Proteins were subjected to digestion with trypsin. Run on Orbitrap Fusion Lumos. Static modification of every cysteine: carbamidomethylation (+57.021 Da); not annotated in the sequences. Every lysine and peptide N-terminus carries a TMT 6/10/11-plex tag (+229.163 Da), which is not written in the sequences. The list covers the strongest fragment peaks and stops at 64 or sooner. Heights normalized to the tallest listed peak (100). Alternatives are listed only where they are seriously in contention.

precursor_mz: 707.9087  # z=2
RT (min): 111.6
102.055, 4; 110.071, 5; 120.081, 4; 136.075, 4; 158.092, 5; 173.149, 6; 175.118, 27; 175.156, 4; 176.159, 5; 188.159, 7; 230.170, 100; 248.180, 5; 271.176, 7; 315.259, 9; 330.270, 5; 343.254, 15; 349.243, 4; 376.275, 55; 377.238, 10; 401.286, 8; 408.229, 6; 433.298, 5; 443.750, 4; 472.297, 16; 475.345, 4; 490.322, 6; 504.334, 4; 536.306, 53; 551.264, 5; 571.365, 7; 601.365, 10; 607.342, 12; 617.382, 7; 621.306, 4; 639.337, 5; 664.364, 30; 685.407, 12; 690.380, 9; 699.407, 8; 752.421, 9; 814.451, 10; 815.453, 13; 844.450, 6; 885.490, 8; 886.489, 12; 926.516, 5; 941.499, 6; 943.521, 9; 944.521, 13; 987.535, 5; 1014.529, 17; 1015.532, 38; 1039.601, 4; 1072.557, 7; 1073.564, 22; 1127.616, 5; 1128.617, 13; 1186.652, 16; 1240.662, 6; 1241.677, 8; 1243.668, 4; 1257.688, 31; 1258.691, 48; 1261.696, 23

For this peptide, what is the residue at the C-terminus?
R, arginine.

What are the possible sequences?
LEVNEAELLR
ID confidence: 99%

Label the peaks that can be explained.
tag ion	230.170
y1	175.118
b7	1014.529
b2	472.297
b1	343.254
b4	685.407
b5	814.451
y5	601.365
y8	943.521
a1	315.259
y3	401.286
b6	885.490
y9	1072.557
b3	571.365
y2-NH3	271.176
y7	844.450
y1-NH3	158.092
b8	1127.616
immonium E	102.055

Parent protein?
Caveolae associated protein 1 (CAVIN1, A0ABI7WNE3), residues 138 to 147.

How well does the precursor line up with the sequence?
With a calculated m/z of 707.9088, the error comes to -0.1 ppm.

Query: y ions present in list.
y1, y3, y5, y7, y8 and y9.